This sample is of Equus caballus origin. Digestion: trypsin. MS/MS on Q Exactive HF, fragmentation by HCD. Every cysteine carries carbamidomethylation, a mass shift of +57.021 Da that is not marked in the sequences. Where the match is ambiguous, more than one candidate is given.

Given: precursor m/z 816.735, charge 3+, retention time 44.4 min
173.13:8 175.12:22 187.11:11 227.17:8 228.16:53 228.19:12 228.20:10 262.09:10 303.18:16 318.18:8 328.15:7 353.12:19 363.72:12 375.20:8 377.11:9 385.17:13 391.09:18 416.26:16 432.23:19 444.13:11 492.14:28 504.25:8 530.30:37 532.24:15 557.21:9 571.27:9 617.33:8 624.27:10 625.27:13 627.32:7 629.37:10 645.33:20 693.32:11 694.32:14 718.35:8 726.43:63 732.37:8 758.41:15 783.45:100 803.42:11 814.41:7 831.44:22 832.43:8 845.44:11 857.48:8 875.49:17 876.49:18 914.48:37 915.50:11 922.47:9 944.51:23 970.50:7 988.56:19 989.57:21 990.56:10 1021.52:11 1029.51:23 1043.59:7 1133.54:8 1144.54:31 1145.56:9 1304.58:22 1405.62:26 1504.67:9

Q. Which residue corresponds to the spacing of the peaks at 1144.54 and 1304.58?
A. The step is 160.04; cysteine (C) with carbamidomethylation has residue mass 160.03 and matches it.

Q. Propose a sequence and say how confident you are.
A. VSPTEGFILVTCDDMGPVNLQR - 0.99

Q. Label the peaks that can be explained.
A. 175.12: y1 | 187.11: b2 | 227.17: internal IL | 262.09: internal TC | 303.18: y2 | 318.18: internal GFI | 328.15: internal PTE | 363.72: y6^2+ | 385.17: internal PTEG | 391.09: internal CDD | 416.26: y3 | 492.14: internal TCDD | 530.30: y4 | 532.24: internal PTEGF | 571.27: b6 | 629.37: y5 | 645.33: internal PTEGFI | 694.32: y12-18^2+ | 726.43: y6 | 783.45: y7 | 914.48: y8 | 944.51: b9 | 1029.51: y9 | 1043.59: b10 | 1144.54: y10 | 1304.58: y11 | 1405.62: y12

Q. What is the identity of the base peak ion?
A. m/z 783.45 is due to y7, that is, the last 7 residues (GPVNLQR), charge 1+.

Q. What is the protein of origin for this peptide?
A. Inactive ribonuclease-like protein 10 (RNASE12, A0A9L0RC94), residues 181 to 202.